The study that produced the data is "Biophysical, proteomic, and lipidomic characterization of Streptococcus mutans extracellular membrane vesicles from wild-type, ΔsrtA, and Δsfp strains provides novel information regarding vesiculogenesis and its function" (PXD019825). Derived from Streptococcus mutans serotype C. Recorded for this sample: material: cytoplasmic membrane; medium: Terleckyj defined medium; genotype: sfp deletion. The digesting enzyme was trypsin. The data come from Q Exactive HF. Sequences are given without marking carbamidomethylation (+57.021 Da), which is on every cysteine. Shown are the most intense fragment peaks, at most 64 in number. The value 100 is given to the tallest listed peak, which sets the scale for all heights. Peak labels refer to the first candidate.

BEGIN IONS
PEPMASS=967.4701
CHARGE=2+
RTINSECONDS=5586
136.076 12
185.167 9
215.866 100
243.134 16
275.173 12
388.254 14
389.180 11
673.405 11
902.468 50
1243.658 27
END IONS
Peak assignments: internal-IE = 243.134, y(2) = 275.173, y(3) = 388.254, y(5) = 673.405, y(8) = 902.468, y(12) = 1243.658
Plausible peptides: {"GDIEFEGGNIGGDWVIQK": "90%"}
PTMs: none
Molecular formula: C86H128N22O29
Calculated mass: 1932.9218 Da
Error: +2.0 ppm
Explained intensity: 49%
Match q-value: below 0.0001
Protein's organism: Streptococcus mutans
Measured neutral mass: 1932.926 Da
Order not fixed by the main ion series: G1-E6, G7-I10, G11-D13, W14-V15, Q17-K18